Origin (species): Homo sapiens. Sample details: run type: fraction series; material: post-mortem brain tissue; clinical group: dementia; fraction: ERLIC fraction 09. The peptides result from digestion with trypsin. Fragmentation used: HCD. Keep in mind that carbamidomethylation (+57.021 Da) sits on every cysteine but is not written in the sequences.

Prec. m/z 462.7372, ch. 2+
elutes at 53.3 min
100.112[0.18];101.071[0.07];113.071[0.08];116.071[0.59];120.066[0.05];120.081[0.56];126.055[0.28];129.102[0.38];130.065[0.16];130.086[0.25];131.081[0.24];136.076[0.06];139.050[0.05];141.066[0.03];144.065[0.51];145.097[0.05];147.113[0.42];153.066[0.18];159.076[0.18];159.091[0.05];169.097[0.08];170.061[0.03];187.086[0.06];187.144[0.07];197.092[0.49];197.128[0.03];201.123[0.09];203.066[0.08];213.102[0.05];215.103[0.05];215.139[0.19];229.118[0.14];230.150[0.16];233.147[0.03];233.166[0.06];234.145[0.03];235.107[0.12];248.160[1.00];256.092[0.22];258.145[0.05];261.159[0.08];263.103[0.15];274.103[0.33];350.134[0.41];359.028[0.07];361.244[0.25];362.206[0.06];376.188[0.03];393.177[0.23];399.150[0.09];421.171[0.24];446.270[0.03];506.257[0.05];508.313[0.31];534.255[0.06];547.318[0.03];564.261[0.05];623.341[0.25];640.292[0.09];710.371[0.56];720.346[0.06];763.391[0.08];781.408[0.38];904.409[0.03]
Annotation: 116.071 is a1, 120.081 is F immonium, 129.102 is y1-H2O, 130.086 is y1-NH3, 131.081 is int AS-CO, 141.066 is int AS-H2O, 144.065 is b1, 147.113 is y1, 159.076 is int AS, 187.144 is int IT-CO, 197.092 is b2-H2O, 197.128 is int IT-H2O, 203.066 is int SD, 215.103 is b2, 215.139 is int IT, 230.150 is y2-H2O, 233.166 is int FI-CO, 235.107 is int DF-CO, 248.160 is y2, 256.092 is int ASD-H2O, 261.159 is int FI, 263.103 is int DF, 274.103 is int ASD, 350.134 is int SDF, 361.244 is y3, 362.206 is int FIT, 376.188 is int DFI, 399.150 is b4-H2O, 421.171 is int ASDF, 508.313 is y4, 623.341 is y5, 710.371 is y6, 763.391 is y7-H2O, 781.408 is y7
Best match: [Acetyl]-TASDFITK
Certainty: near certain
Modifications: acetylation on the N-terminus
Theoretical neutral mass: 923.4600 Da
Error: -0.2 ppm
Intensity explained: 78%
Bond coverage: 7 of 7
Protein match: Gelsolin (GSN, P06396)
Protein's organism: Homo sapiens
Observed mass: 923.460 Da
Order taken from the database: none